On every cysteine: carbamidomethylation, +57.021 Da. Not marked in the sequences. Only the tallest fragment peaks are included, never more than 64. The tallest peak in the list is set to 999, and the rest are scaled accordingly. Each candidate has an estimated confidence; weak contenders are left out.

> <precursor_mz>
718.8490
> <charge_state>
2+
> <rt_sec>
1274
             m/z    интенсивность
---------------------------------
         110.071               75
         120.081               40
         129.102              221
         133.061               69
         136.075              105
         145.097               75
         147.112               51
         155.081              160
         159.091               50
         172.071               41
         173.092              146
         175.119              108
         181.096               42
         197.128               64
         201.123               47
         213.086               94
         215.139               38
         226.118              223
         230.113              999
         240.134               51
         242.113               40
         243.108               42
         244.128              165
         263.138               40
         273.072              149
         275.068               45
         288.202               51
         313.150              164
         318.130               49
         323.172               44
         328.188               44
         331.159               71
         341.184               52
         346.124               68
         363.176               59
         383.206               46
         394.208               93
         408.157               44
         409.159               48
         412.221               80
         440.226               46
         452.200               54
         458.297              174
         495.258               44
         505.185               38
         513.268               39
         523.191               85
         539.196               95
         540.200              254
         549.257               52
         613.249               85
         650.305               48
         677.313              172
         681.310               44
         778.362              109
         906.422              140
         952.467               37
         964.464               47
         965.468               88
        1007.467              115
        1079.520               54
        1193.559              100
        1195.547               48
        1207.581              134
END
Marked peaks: [(110.071, "H immonium"), (133.061, "y1"), (145.097, "a2"), (155.081, "b2-H2O"), (159.091, "W immonium"), (173.092, "b2"), (201.123, "internal VT"), (213.086, "y2-NH3"), (226.118, "b3-H2O"), (230.113, "y2"), (244.128, "b3"), (313.150, "b4-H2O"), (331.159, "b4"), (363.176, "internal PQH"), (412.221, "b5-H2O"), (452.200, "internal QHW"), (513.268, "b6-H2O"), (549.257, "internal PQHW"), (677.313, "internal PQHWQ"), (681.310, "y5"), (906.422, "y7"), (1007.467, "y8"), (1079.520, "b10"), (1193.559, "y10"), (1207.581, "b11")]
Proposed sequence: ATASVTPQHWQPN
Estimated confidence: 0.99
Elemental formula: C63H93N19O20; Intensity explained: 55%

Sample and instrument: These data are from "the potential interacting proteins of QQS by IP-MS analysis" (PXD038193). Organism(s): Arabidopsis thaliana. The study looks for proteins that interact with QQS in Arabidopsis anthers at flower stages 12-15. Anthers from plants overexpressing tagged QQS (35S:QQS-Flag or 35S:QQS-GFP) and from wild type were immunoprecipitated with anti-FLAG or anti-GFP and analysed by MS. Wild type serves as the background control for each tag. Sample details: material: anthers; time: flower stage 12-15; genotype: QQS overexpression (35S:QQS-Flag); extract: anti-FLAG immunoprecipitation. Proteins were subjected to digestion with trypsin. Acquisition: HCD on LTQ.